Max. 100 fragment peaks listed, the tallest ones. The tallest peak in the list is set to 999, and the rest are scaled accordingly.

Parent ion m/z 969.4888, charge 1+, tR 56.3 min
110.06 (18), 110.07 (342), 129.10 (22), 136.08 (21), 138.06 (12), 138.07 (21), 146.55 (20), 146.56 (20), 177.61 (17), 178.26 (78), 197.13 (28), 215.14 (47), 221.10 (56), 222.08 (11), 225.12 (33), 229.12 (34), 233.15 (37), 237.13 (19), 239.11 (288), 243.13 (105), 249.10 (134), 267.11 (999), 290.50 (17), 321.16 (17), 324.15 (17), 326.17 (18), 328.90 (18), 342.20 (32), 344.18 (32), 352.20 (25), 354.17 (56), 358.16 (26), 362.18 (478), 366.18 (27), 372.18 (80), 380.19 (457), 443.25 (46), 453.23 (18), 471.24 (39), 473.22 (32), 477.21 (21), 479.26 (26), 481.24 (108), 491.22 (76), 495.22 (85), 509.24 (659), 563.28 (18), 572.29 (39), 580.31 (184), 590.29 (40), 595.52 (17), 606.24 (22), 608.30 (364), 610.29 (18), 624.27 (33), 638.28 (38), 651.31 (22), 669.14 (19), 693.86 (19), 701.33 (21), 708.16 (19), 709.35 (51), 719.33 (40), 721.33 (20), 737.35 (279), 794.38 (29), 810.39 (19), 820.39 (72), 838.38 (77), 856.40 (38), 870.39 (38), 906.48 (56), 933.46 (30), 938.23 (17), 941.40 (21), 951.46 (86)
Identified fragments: 233.15 y2; 267.11 b2; 380.19 b3; 509.24 b4; 608.30 b5; 737.35 b6; 215.14 y2-H2O; 443.25 y4-H2O; 572.29 y5-H2O; 491.22 b4-H2O; 719.33 b6-H2O; 239.11 a2; 352.20 a3; 580.31 a5; 709.35 a6; 225.12 int(EI-H2O); 229.12 int(EV); 243.13 int(EI); 342.20 int(IEV); 354.17 int(EIE-H2O); 358.16 int(EVE); 372.18 int(EIE); 471.24 int(EIEV); 110.07 imm(H)
Sequences that fit:
1. HEIEVETI (high, 99%)
Calculated mass: 968.4815 Da
Error: +0.0 ppm
Matched intensity: 67%
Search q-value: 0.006
Protein match: Transcriptional repressor protein YY1 (YY1, P25490)
Neutral mass: 968.482 Da

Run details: In terms of species, the sample is from Homo sapiens. Recorded for this sample: clinical group: acute myeloid leukemia; extract: HLA-bound peptides (immunoprecipitation). Note that the peptides were measured with no protease digestion. Method used for fragmentation: HCD.